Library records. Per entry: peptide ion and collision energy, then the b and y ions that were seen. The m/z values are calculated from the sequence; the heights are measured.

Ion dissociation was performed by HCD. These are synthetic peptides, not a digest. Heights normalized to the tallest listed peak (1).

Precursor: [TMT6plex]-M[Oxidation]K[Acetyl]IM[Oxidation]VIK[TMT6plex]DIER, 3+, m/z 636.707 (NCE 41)
175.119 [1.00] "y1"
274.159 [0.05] "b2²⁺"
304.162 [0.09] "y2"
330.701 [0.02] "b3²⁺"
377.206 [0.06] "b1"
404.219 [0.02] "b4²⁺"
417.246 [1.00] "y3"
445.269 [0.05] "y5²⁺"
501.811 [0.07] "y6²⁺"
532.273 [0.10] "y4"
547.311 [0.11] "b2"
551.345 [0.13] "y7²⁺"
660.395 [0.05] "b3"
766.458 [0.02] "y10²⁺"
802.980 [0.03] "b9²⁺"
807.431 [0.02] "b4"
889.530 [0.04] "y5"
1002.615 [0.05] "y6"
1101.683 [0.04] "y7"

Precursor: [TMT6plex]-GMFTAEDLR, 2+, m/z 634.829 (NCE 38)
175.119 [0.19] "y1"
287.192 [0.06] "b1"
288.203 [1.00] "y2"
403.230 [0.04] "y3"
418.232 [0.10] "b2"
565.301 [0.08] "b3"
603.310 [0.01] "y5"
666.348 [0.09] "b4"
704.357 [0.01] "y6"
737.385 [0.08] "b5"
851.426 [0.02] "y7"
866.428 [0.05] "b6"
981.455 [0.32] "b7"
982.466 [0.12] "y8"
1094.539 [0.02] "b8"

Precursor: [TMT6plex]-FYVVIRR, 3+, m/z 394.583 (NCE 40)
175.119 [0.93] "y1"
222.656 [0.02] "y3²⁺"
272.190 [0.02] "y4²⁺"
321.724 [0.04] "y5²⁺"
331.220 [0.03] "y2"
377.239 [1.00] "b1"
403.256 [0.09] "y6²⁺"
444.304 [0.07] "y3"
540.302 [0.71] "b2"
543.373 [0.07] "y4"
639.370 [0.19] "b3"
642.441 [0.04] "y5"
738.439 [0.04] "b4"
805.504 [0.04] "y6"

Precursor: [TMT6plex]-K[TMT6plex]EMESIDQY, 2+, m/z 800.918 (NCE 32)
182.081 [0.01] "y1"
310.140 [0.02] "y2"
425.167 [0.01] "y3"
488.781 [0.12] "b4²⁺"
532.297 [0.23] "b5²⁺"
587.428 [0.03] "b1"
588.839 [0.10] "b6²⁺"
646.352 [1.00] "b7²⁺"
710.381 [0.29] "b8²⁺"
716.471 [0.03] "b2"
847.511 [0.02] "b3"
976.554 [0.07] "b4"
1063.586 [0.10] "b5"
1176.670 [0.04] "b6"
1291.697 [0.12] "b7"

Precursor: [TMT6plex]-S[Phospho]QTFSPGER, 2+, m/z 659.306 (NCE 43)
175.119 [1.00] "y1"
304.162 [0.04] "y2"
361.183 [0.04] "y3"
397.169 [0.09] "b1"
458.236 [0.38] "y4"
525.227 [0.01] "b2"
545.268 [0.15] "y5"
626.275 [0.01] "b3"
692.336 [0.11] "y6"
793.384 [0.09] "y7"
921.442 [0.05] "y8"
1014.450 [0.02] "b7"

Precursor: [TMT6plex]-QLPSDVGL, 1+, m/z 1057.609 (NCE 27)
358.229 [0.36] "b1"
471.313 [1.00] "b2"
568.366 [0.03] "b3"
587.304 [0.15] "y6"
655.398 [0.05] "b4"
700.388 [0.13] "y7"
770.425 [0.66] "b5"
869.493 [0.31] "b6"
926.514 [0.09] "b7"

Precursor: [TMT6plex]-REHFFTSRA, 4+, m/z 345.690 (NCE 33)
193.639 [0.05] "b1²⁺"
218.129 [0.04] "b3³⁺"
246.156 [0.04] "y2"
258.161 [0.33] "b2²⁺"
267.152 [0.04] "b4³⁺"
326.690 [1.00] "b3²⁺"
333.188 [0.36] "y3"
400.224 [0.21] "b4²⁺"
434.236 [0.65] "y4"
473.758 [0.03] "b5²⁺"
515.314 [0.14] "b2"
581.304 [0.17] "y5"
652.373 [0.09] "b3"
728.373 [0.01] "y6"

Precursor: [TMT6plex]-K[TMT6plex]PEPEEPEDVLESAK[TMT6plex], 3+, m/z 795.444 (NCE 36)
294.218 [0.08] "b1²⁺"
342.744 [0.01] "b2²⁺"
376.276 [0.22] "y1"
407.265 [0.30] "b3²⁺"
447.313 [0.18] "y2"
455.792 [0.04] "b4²⁺"
520.313 [0.31] "b5²⁺"
534.345 [0.48] "y3"
584.834 [0.50] "b6²⁺"
587.428 [0.38] "b1"
608.835 [0.03] "y9²⁺"
633.361 [0.10] "b7²⁺"
663.387 [0.48] "y4"
697.882 [0.12] "b8²⁺"
755.396 [1.00] "b9²⁺"
776.472 [0.41] "y5"
786.404 [0.03] "y12²⁺"
804.930 [0.24] "b10²⁺"
813.523 [0.14] "b3"
861.472 [0.07] "b11²⁺"
875.540 [0.16] "y6"
925.993 [0.05] "b12²⁺"
969.509 [0.02] "b13²⁺"
990.567 [0.11] "y7"
1039.619 [0.08] "b5"
1119.609 [0.05] "y8"
1168.661 [0.18] "b6"
1216.662 [0.19] "y9"
1345.705 [0.02] "y10"
1509.784 [0.04] "b9"
1571.800 [0.03] "y12"
1608.852 [0.01] "b10"
1797.896 [0.02] "y14"

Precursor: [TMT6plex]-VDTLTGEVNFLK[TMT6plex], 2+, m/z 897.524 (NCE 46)
329.239 [0.28] "b1"
376.276 [0.37] "y1"
444.266 [1.00] "b2"
489.360 [0.14] "y2"
545.313 [0.45] "b3"
636.428 [0.08] "y3"
658.397 [0.24] "b4"
750.471 [0.07] "y4"
759.445 [0.11] "b5"
816.466 [0.15] "b6"
849.540 [0.03] "y5"
945.509 [0.26] "b7"
1035.604 [0.02] "y7"
1044.578 [0.05] "b8"
1136.651 [0.01] "y8"
1158.620 [0.05] "b9"

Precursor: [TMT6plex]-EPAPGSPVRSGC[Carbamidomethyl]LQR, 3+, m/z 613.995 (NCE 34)
175.119 [0.33] "y1"
303.178 [0.02] "y2"
359.213 [0.67] "b1"
416.262 [0.02] "y3"
438.727 [0.01] "y7²⁺"
456.266 [0.04] "b2"
527.303 [0.36] "b3"
536.788 [0.06] "y9²⁺"
560.819 [0.09] "b9²⁺"
576.292 [0.02] "y4"
580.304 [0.02] "y10²⁺"
604.335 [0.13] "b10²⁺"
608.814 [0.01] "y11²⁺"
632.846 [0.02] "b11²⁺"
633.314 [0.06] "y5"
657.341 [0.14] "y12²⁺"
681.377 [0.11] "b5"
692.859 [0.02] "y13²⁺"
712.861 [0.14] "b12²⁺"
720.346 [0.14] "y6"
741.386 [1.00] "y14²⁺"
768.409 [0.16] "b6"
769.403 [0.14] "b13²⁺"
833.433 [0.18] "b14²⁺"
964.530 [0.01] "b8"

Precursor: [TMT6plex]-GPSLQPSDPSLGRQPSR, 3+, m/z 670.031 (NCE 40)
175.119 [0.20] "y1"
262.151 [0.01] "y2"
287.192 [0.13] "b1"
350.696 [0.02] "y6²⁺"
359.204 [0.10] "y3"
384.244 [0.02] "b2"
407.238 [0.03] "y7²⁺"
450.754 [0.03] "y8²⁺"
471.276 [0.31] "b3"
487.262 [0.06] "y4"
499.281 [1.00] "y9²⁺"
584.361 [0.28] "b4"
648.836 [0.02] "y12²⁺"
700.385 [0.01] "y6"
712.419 [0.28] "b5"
896.504 [0.02] "b7"
900.501 [0.01] "y8"
997.554 [0.11] "y9"
1011.531 [0.20] "b8"
1296.666 [0.01] "y12"